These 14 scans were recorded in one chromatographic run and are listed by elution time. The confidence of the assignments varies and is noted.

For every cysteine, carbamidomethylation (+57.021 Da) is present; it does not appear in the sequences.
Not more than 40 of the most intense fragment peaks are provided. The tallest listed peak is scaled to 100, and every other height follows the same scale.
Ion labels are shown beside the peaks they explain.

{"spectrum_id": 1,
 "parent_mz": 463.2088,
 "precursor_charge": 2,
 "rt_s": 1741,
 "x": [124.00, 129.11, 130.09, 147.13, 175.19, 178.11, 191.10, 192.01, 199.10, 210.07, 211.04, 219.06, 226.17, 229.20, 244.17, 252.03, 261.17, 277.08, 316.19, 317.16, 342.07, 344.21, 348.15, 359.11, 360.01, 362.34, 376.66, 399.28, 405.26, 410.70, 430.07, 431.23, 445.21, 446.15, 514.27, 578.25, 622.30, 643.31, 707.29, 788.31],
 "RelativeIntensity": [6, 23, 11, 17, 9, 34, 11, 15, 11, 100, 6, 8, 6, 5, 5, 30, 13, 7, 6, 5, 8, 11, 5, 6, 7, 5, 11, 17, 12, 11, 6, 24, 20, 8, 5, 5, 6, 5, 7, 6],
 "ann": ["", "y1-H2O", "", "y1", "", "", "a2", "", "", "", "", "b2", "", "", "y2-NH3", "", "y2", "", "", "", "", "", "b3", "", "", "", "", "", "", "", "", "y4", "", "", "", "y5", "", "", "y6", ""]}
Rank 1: M(+15.99)AEM(+15.99)GLNK [confident]
Modifications: oxidation on M1 and oxidation on M4; Chemical formula: C36H64N10O14S2; Bonds covered: 5 of 7; Precursor neutral mass: 924.403 Da; Order taken from the database: M1-A2, G5-L6

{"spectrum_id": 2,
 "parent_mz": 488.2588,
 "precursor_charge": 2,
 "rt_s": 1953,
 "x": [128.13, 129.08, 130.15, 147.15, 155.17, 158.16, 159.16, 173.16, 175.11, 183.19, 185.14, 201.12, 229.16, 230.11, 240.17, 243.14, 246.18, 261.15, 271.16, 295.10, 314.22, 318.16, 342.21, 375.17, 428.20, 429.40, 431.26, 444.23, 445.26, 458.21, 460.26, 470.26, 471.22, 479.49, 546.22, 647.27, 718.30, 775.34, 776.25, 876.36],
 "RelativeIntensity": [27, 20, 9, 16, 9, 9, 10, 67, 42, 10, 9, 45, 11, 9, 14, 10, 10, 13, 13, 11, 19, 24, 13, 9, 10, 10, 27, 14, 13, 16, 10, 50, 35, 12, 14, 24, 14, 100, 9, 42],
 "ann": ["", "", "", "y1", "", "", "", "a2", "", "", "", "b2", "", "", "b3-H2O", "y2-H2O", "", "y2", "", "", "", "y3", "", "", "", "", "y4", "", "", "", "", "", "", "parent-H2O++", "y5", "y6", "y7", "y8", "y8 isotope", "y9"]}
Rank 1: VTGATDLGNK [confident]
Modifications: none; Chemical formula: C40H70N12O16; Bonds covered: 9 of 9; Precursor neutral mass: 974.503 Da; Order taken from the database: none

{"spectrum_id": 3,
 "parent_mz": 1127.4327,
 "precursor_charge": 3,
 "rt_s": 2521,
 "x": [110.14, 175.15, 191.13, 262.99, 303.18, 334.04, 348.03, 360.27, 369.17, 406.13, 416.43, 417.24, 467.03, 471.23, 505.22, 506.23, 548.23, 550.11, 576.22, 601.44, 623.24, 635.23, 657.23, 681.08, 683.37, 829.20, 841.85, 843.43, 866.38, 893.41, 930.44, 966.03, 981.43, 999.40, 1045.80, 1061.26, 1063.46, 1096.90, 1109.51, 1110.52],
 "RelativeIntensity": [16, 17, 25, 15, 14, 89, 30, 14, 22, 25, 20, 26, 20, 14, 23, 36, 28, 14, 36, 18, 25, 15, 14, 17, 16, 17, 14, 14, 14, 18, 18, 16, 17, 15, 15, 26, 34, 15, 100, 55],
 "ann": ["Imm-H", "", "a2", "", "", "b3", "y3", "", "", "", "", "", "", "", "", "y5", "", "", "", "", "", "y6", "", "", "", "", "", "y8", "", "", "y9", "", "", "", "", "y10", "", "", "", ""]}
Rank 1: SMDMTQPEGEHSSHEGMEGM(+15.99)DMSHAESANSK [tentative]; or SMDMTQPEGEHSSHEGM(+15.99)EGMDMSHAESANSK [tentative]; or SMDMTQPEGEHSSHEGMEGMDM(+15.99)SHAESANSK [doubtful]
Precursor neutral mass: 3379.276 Da

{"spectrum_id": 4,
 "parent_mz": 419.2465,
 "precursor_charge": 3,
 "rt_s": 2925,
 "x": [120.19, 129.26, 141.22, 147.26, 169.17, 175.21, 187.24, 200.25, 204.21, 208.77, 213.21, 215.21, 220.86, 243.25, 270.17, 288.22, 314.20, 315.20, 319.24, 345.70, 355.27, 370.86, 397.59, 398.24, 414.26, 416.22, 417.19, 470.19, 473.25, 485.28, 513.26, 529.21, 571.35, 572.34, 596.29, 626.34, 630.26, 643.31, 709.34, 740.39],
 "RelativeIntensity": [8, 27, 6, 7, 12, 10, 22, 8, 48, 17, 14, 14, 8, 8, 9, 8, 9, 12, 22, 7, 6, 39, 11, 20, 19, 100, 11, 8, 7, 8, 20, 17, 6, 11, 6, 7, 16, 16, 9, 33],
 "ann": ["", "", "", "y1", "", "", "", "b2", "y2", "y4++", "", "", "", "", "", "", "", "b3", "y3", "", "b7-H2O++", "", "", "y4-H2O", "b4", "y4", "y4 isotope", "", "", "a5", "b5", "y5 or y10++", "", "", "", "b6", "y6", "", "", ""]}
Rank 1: AKDVVLTLPDGK [confident]
Modifications: none; Chemical formula: C56H98N14O18; Bonds covered: 9 of 11; Precursor neutral mass: 1254.718 Da; Order taken from the database: A1-K2, T7-L8

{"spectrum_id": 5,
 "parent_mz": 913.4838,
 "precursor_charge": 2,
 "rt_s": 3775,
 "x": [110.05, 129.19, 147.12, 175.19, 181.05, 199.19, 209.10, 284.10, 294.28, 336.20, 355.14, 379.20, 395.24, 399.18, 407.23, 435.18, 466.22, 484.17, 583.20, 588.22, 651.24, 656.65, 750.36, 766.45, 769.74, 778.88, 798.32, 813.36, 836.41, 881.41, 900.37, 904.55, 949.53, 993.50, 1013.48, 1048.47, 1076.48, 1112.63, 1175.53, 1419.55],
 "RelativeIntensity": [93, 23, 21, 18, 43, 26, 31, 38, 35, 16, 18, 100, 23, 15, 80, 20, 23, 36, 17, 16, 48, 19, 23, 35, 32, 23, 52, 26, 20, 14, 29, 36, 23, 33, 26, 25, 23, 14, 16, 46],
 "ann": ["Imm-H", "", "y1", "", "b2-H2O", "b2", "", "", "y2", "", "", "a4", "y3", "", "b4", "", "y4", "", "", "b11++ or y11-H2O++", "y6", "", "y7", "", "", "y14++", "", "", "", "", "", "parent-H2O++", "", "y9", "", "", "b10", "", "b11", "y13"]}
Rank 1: VVAHPESIGWVGQATFK [confident]
Modifications: none; Chemical formula: C85H128N22O23; Bonds covered: 10 of 16; Precursor neutral mass: 1824.953 Da; Order taken from the database: P5-I8, G9-W10, G12-Q13

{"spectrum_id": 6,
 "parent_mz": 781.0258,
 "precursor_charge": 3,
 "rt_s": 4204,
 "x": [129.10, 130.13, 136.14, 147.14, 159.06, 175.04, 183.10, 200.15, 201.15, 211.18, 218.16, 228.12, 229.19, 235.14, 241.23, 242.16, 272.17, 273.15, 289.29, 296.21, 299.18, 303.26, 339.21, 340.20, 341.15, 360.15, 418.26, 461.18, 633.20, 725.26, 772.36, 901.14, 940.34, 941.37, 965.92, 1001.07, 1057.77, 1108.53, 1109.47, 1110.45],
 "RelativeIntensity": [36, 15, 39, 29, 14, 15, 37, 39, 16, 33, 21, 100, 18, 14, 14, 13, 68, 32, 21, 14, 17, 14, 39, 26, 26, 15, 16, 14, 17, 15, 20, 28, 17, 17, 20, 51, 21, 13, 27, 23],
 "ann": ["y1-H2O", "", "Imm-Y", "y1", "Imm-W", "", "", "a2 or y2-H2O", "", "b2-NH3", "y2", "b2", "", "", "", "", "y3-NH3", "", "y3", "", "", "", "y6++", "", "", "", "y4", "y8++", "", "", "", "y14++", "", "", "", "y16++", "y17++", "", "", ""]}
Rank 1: LNIAEWQMDRYDECVEAAK [confident]
Modifications: only the fixed ones; Chemical formula: C100H153N27O34S2; Bonds covered: 9 of 18; Precursor neutral mass: 2340.056 Da; Order taken from the database: L1-N2, A4-E5, W6-Y11, D12-E13, C14-V15

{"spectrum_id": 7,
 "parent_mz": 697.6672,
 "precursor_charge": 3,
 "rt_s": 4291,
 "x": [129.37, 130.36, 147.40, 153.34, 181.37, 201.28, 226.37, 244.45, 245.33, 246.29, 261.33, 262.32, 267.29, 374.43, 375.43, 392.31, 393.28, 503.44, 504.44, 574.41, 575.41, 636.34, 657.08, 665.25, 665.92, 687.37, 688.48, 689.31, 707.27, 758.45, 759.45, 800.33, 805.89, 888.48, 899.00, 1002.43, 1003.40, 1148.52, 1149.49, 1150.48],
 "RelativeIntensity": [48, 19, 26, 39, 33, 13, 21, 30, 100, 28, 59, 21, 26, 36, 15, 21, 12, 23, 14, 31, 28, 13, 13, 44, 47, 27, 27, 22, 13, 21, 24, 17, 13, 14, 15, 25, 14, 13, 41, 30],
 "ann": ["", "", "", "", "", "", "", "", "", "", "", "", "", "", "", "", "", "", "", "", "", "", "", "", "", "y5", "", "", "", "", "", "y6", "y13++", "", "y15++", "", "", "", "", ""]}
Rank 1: MYSVHGIKDFIICCGYK [fairly confident]
Modifications: only the fixed ones; Chemical formula: C94H143N23O25S3; Bonds covered: 4 of 16; Precursor neutral mass: 2089.980 Da; Order taken from the database: M1-Y2, S3-V4, H5-I11, C13-K17

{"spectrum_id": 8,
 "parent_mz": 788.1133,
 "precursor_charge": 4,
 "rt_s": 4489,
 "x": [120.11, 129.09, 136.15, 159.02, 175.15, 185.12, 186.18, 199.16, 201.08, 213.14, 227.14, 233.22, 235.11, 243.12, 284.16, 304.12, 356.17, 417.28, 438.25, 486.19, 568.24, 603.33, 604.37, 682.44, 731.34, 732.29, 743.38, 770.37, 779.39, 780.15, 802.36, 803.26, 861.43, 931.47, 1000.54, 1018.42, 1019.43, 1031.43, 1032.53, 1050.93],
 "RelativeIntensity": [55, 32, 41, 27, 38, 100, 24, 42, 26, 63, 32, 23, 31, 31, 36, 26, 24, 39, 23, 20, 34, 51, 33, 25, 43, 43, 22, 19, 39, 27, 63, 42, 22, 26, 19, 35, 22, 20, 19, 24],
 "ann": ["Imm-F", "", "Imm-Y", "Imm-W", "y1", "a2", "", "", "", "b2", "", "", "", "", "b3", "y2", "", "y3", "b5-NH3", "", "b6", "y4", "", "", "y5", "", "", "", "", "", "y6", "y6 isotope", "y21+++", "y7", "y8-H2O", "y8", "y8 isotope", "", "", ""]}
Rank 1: VLAGNLFGEEDHPQYEQGM(+15.99)SEAQWIER [fairly confident]
Modifications: oxidation on M19; Chemical formula: C137H201N37O47S; Bonds covered: 11 of 26; Precursor neutral mass: 3148.424 Da; Order taken from the database: V1-L2, G4-L6, F7-M19

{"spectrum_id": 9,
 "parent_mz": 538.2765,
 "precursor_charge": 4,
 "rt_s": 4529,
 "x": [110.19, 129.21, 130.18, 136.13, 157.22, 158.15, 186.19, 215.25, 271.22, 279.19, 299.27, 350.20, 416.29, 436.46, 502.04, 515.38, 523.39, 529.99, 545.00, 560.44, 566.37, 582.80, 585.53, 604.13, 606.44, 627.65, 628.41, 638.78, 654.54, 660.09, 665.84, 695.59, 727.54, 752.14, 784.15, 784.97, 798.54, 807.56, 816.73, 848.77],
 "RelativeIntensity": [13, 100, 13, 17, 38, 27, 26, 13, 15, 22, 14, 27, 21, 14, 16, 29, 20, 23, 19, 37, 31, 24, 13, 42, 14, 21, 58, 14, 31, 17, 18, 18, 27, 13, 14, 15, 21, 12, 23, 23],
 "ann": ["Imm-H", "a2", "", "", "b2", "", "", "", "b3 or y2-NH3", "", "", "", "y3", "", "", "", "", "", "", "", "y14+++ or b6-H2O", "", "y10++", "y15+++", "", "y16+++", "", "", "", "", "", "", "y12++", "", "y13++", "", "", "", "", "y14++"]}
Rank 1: GVNAIELM(+15.99)HDAIGHIM(+15.99)QLR [confident]
Modifications: oxidation on M8 and oxidation on M16; Chemical formula: C91H152N28O28S2; Bonds covered: 8 of 18; Precursor neutral mass: 2149.077 Da; Order taken from the database: G1-V2, M8-H9, D10-M16, Q17-R19

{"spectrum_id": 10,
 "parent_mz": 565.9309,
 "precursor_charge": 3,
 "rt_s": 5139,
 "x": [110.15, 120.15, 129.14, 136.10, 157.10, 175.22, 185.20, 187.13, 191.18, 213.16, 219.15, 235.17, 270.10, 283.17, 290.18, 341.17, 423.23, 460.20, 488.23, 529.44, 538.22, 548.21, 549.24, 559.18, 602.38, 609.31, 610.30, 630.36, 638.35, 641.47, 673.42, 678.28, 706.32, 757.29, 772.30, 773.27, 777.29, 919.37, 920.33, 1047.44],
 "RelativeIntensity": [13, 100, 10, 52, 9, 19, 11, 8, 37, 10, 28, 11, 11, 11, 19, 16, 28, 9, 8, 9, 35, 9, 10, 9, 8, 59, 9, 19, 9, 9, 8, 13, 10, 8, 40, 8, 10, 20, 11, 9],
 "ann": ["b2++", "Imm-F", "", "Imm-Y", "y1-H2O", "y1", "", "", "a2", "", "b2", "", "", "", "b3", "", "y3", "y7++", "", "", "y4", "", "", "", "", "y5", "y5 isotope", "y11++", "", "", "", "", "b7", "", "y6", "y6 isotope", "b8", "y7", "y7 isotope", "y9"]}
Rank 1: AFAFPDGAFYADTFR [confident]
Modifications: none; Chemical formula: C82H106N18O22; Bonds covered: 11 of 14; Precursor neutral mass: 1694.771 Da; Order taken from the database: A1-F2, P5-D6, T13-F14

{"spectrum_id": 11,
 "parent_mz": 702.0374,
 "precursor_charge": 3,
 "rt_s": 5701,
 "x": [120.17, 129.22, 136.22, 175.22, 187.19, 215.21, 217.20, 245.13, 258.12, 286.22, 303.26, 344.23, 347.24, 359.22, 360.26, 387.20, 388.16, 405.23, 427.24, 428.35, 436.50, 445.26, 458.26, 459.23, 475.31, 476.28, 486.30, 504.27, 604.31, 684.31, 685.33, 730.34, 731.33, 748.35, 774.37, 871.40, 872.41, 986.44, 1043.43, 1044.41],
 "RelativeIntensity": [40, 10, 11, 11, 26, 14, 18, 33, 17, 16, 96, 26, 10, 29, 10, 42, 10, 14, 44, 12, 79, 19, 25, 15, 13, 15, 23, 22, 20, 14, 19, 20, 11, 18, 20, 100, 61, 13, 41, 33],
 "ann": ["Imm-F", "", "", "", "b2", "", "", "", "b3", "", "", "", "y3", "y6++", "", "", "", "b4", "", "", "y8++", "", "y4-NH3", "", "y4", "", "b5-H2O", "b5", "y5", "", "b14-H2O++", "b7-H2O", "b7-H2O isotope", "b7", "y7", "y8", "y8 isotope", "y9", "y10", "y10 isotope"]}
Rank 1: EGAFVPFVTLGDPGIEQSLK [confident]
Modifications: none; Chemical formula: C97H150N22O30; Bonds covered: 13 of 19; Precursor neutral mass: 2103.090 Da; Order taken from the database: E1-G2, P6-F7, V8-L10, S18-K20

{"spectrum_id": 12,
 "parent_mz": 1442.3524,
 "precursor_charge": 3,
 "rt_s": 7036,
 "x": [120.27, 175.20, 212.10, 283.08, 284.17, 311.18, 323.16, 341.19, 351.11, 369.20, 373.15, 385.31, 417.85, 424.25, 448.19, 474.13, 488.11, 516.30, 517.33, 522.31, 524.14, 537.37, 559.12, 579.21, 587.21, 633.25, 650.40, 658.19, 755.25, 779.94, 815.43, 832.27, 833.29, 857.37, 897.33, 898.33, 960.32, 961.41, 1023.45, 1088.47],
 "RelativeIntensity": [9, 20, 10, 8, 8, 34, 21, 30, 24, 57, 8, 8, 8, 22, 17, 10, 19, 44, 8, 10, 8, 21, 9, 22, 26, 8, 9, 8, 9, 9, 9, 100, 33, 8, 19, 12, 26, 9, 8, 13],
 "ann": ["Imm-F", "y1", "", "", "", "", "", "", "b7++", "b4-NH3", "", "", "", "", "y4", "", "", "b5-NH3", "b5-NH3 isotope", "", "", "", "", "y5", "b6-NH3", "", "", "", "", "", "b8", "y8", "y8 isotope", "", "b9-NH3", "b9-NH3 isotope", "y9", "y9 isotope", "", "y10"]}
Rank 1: QASVFAPNVLILDQNMTPSAFFPSSYFTYQQPGVMSADR [tentative]
Precursor neutral mass: 4324.035 Da

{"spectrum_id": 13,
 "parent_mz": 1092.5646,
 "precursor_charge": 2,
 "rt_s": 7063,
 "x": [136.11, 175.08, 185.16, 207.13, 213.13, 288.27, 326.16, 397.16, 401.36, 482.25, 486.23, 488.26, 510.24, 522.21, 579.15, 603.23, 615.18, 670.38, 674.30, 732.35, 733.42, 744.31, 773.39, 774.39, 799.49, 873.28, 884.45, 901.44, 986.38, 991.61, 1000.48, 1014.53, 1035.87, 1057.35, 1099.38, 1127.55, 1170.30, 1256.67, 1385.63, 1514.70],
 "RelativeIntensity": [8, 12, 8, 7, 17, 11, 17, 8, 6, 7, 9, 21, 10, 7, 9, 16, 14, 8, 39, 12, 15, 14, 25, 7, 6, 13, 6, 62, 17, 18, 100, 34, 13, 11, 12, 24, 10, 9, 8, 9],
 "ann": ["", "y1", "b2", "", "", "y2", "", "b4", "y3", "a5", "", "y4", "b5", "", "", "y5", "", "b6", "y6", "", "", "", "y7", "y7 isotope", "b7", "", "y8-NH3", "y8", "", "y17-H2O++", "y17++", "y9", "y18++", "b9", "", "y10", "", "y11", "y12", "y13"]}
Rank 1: IAPDLCEEELIQVADSLLR [confident]
Modifications: only the fixed ones; Chemical formula: C94H158N24O33S; Bonds covered: 17 of 18; Precursor neutral mass: 2183.115 Da; Order taken from the database: P3-D4

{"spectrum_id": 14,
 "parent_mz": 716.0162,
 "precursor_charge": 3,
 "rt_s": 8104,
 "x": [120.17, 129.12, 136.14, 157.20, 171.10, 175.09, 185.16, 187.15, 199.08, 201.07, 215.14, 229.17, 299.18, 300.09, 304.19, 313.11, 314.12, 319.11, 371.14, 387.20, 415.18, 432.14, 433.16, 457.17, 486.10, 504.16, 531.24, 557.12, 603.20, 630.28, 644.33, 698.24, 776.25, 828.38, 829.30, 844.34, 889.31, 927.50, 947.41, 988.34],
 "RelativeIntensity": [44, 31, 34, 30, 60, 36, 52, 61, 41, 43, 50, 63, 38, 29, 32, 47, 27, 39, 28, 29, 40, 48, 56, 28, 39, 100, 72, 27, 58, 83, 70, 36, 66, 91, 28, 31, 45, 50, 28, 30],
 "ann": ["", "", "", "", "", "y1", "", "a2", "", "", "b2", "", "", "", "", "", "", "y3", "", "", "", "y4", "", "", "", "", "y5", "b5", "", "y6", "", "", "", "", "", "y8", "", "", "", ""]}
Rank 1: DVVNEMGEELDADVVVIGSR [fairly confident]
Modifications: none; Chemical formula: C89H148N24O35S; Bonds covered: 8 of 19; Precursor neutral mass: 2145.027 Da; Order taken from the database: D1-V2, V3-E5, M6-A12, D13-V14, G18-S19

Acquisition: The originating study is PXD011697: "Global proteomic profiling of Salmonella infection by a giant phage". Organism of origin: Salmonella phage SPN3US. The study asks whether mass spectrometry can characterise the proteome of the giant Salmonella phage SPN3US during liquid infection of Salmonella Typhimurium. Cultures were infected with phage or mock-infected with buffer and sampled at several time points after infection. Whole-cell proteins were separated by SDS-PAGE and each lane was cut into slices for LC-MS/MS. Experimental condition: material: cells; medium: M9CA medium with glucose. Proteins were digested with trypsin. MS/MS acquired on Orbitrap Fusion Lumos. The fragment scans are low resolution (about ±0.5 m/z).